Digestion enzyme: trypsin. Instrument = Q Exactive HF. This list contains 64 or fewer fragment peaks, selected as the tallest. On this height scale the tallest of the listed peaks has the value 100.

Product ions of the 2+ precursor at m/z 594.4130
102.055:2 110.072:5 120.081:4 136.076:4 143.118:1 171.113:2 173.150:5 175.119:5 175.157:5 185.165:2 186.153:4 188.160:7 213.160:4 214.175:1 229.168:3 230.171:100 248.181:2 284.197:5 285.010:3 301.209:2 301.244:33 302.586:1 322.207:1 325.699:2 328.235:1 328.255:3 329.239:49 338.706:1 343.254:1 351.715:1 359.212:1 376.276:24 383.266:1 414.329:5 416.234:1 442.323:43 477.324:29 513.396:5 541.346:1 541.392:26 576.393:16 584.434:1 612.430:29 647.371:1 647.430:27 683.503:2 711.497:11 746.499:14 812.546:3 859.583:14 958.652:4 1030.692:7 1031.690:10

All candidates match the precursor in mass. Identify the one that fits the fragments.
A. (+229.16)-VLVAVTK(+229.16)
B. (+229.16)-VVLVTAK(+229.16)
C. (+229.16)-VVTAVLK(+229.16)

Candidate A.

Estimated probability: 99%
Labelled peaks: 376.276 is y1, 477.324 is y2, 576.393 is y3, 647.430 is y4, 746.499 is y5, 859.583 is y6, 329.239 is b1, 442.323 is b2, 541.392 is b3, 612.430 is b4, 711.497 is b5, 812.546 is b6, 301.244 is a1, 414.329 is a2, 513.396 is a3, 584.434 is a4, 683.503 is a5, 143.118 is int VA-CO, 171.113 is int VA, 185.165 is int LV-CO, 213.160 is int LV, 284.197 is int LVA, 383.266 is int LVAV, 230.171 is tag ion